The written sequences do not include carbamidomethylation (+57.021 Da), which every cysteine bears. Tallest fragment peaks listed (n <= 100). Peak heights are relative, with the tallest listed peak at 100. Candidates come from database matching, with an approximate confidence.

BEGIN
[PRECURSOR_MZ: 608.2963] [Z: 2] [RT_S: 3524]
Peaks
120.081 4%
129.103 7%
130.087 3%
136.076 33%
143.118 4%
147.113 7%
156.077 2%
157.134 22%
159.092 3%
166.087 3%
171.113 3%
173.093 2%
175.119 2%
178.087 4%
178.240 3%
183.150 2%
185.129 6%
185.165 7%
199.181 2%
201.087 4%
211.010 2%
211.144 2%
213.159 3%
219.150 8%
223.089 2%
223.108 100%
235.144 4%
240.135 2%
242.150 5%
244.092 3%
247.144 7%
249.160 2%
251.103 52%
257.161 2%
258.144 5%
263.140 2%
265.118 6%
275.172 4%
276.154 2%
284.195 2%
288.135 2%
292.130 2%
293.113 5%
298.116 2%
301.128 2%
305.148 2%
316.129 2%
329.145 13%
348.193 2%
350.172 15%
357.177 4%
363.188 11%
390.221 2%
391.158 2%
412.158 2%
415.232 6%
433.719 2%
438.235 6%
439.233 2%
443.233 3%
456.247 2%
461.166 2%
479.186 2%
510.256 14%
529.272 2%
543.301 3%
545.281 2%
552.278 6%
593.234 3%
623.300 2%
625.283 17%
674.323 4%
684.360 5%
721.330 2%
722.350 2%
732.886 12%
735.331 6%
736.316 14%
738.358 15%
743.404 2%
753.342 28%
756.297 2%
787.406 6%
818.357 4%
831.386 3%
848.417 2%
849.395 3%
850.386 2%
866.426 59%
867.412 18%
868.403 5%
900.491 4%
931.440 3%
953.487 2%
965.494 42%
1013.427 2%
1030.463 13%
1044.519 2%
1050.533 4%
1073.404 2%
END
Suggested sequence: SYVLQDFSEK
Confidence in the match: high
Elemental formula: C55H82N12O19; Monoisotopic mass: 1214.5819 Da; Error: -3.2 ppm; Matched intensity: 61%; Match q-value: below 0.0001; Residues the ladder does not order: S1-Y2
Peak assignments:
| m/z | ion |
|---|---|
| 147.113 | y1+ +K |
| 276.154 | y2+ +E |
| 363.188 | y3+ +S |
| 510.256 | y4+ +F |
| 625.283 | y5+ +D |
| 753.342 | y6+ +Q |
| 866.426 | y7+ +L |
| 433.719 | y7++ |
| 965.494 | y8+ +V |
| 251.103 | b2+ +SY |
| 350.172 | b3+ +V |
| 129.103 | y1-H2O+ |
| 130.087 | y1-NH3+ |
| 258.144 | y2-H2O+ |
| 735.331 | y6-H2O+ |
| 736.316 | y6-NH3+ |
| 848.417 | y7-H2O+ |
| 849.395 | y7-NH3+ |
| 223.108 | a2+ |
| 185.165 | internal-VL-CO |
| 213.159 | internal-VL |
| 235.144 | internal-YV-CO |
| 242.150 | internal-LQ |
| 244.092 | internal-QD |
| 263.140 | internal-YV |
| 357.177 | internal-LQD |
| 456.247 | internal-VLQD |
| 120.081 | immonium F |
| 136.076 | immonium Y |
Another precursor seems to contribute: ALYEWNYQK/2 at m/z 607.80, with b2+ 185.129, y2+ 275.172, b3+ 348.193, y3+ 438.235, y4+ 552.278, y5+ 738.358, y7+ 1030.463

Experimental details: This one is from Moorella thermoacetica ATCC 39073. Sample conditions: strain: ATCC 39073. Digestion enzyme: trypsin. Recorded with HCD fragmentation (instrument: Orbitrap Fusion Lumos).